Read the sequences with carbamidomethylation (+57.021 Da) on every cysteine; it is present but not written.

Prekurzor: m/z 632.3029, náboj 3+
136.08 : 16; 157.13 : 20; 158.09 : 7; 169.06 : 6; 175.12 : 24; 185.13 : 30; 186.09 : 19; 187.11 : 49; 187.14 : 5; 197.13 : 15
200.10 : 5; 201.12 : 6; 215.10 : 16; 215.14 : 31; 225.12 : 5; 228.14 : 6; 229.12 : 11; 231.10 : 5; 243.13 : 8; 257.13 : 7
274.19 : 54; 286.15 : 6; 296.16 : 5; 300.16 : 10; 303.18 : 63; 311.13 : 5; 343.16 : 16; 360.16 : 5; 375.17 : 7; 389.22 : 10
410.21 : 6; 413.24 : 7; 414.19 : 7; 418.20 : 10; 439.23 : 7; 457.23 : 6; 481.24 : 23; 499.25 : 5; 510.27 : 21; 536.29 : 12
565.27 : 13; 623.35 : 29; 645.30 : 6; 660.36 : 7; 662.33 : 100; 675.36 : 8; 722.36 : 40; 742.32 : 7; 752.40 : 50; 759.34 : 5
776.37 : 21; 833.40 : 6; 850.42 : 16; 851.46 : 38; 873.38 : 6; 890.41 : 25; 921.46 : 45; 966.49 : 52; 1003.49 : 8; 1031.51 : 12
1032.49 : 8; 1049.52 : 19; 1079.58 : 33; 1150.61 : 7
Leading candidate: EIANAYTELNNPFDQR (confidence 99%)
PTMs: none
Elemental formula: C82H123N23O29
Monoisotopic mass: 1893.8857 Da
Intensity explained: 27%
Measured neutral mass: 1893.887 Da
Stretches of unproven order: E1-I2, A3-A5, Y6-E8, N11-P12
Ions assigned: {"175.12": "y1", "303.18": "y2", "418.20": "y3", "565.27": "y4", "776.37": "y6", "890.41": "y7", "1003.49": "y8", "243.13": "b2", "499.25": "b5", "158.09": "y1-NH3", "286.15": "y2-NH3", "645.30": "y5-NH3", "759.34": "y6-NH3", "873.38": "y7-NH3", "225.12": "b2-H2O", "296.16": "b3-H2O", "410.21": "b4-H2O", "481.24": "b5-H2O", "215.14": "a2", "257.13": "ANA internal", "360.16": "PFD internal", "439.23": "LNNP internal", "136.08": "Y immonium"}

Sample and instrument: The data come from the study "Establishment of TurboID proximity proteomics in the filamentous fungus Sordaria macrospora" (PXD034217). Derived from Sordaria macrospora. Recorded for this sample: material: mycelium; medium: Sordaria Westergaard's medium with 50 nM biotin and 40 mg/L arginine; time: 4 days growth; treatment: biotin boost 10 µM, 30 min; extract: biotin affinity purification (Strep-Tactin). Digestion protease: trypsin. Instrument | Q Exactive HF. The software merged each recognised isotope cluster into one peak at charge 1.